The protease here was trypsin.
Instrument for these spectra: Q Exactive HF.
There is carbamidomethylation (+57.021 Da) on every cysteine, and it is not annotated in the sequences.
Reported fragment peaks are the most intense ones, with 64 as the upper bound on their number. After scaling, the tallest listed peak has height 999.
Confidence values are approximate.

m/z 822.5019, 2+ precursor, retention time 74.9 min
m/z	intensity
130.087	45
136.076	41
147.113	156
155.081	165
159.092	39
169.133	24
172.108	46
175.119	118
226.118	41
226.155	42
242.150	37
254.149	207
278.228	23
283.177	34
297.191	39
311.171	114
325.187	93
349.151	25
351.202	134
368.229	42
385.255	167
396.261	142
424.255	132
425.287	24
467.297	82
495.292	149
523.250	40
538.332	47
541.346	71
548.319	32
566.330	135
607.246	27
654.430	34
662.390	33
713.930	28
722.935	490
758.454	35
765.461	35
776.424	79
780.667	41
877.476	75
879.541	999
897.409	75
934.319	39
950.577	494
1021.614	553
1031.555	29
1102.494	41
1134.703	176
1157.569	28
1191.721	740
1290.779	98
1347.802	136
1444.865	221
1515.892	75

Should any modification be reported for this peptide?
No.

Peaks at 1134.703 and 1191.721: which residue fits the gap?
The gap equals 57.018 and corresponds to glycine (G), which has a residue mass of 57.021.

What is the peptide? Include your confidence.
KAPGVGLAAPQIGVPLR
Estimated confidence: 0.99
Competing matches: nothing close

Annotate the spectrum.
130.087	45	unknown
136.076	41	unknown
147.113	156	unknown
155.081	165	internal PG
159.092	39	unknown
169.133	24	unknown
172.108	46	unknown
175.119	118	y1
226.118	41	internal PQ
226.155	42	unknown
242.150	37	internal QI
254.149	207	internal PGV
278.228	23	unknown
283.177	34	unknown
297.191	39	b3
311.171	114	internal PGVG
325.187	93	internal APGV
349.151	25	unknown
351.202	134	unknown
368.229	42	y3-NH3
385.255	167	y3
396.261	142	unknown
424.255	132	internal PGVGL
425.287	24	unknown
467.297	82	y4-NH3
495.292	149	internal PQIGV
523.250	40	unknown
538.332	47	unknown
541.346	71	y5
548.319	32	unknown
566.330	135	unknown
607.246	27	unknown
654.430	34	y6
662.390	33	unknown
713.930	28	unknown
722.935	490	y15++
758.454	35	y16++
765.461	35	b9
776.424	79	unknown
780.667	41	unknown
877.476	75	unknown
879.541	999	y8
897.409	75	unknown
934.319	39	unknown
950.577	494	y9
1021.614	553	y10
1031.555	29	unknown
1102.494	41	unknown
1134.703	176	y11
1157.569	28	unknown
1191.721	740	y12
1290.779	98	y13
1347.802	136	y14
1444.865	221	y15
1515.892	75	y16